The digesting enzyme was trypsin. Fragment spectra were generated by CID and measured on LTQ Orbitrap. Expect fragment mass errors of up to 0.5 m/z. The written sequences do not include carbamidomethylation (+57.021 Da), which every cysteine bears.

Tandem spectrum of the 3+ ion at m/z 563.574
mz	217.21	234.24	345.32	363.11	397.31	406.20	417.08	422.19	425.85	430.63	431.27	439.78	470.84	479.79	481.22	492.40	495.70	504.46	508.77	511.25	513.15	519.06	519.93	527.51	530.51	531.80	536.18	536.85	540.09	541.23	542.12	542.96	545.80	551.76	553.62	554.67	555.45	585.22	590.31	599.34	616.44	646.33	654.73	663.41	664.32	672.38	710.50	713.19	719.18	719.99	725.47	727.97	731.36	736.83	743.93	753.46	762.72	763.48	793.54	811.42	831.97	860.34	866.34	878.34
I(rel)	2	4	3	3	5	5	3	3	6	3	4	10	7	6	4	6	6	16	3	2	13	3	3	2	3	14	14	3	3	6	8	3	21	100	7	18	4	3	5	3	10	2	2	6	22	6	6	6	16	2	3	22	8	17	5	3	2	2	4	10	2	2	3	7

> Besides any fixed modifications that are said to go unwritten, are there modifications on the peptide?
Modified: yes (oxidation on M8).

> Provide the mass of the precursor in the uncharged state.
By the relation M = (m/z − 1.00728) × 3, M is 1687.700 Da.

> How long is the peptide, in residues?
The peptide is 14 residues long.

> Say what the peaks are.
m/z 234.24: y2
m/z 363.11: y3
m/z 439.78: b7²⁺
m/z 492.40: y4
m/z 504.46: b8-H2O²⁺
m/z 513.15: b8²⁺
m/z 664.32: y6
m/z 672.38: y11²⁺
m/z 731.36: b6
m/z 736.83: y12²⁺
m/z 811.42: y7
m/z 878.34: b7

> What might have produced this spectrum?
DTERDNFM[+15.9949]TAEESK
Estimated confidence: confident, 99%
Other candidates: -

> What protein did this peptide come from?
ATP-dependent Clp protease proteolytic subunit (clpP, A0A136WDT4, Anaerotignum neopropionicum), residues 168 to 181.

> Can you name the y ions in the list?
y2, y3, y4, y6, y7, y11 and y12.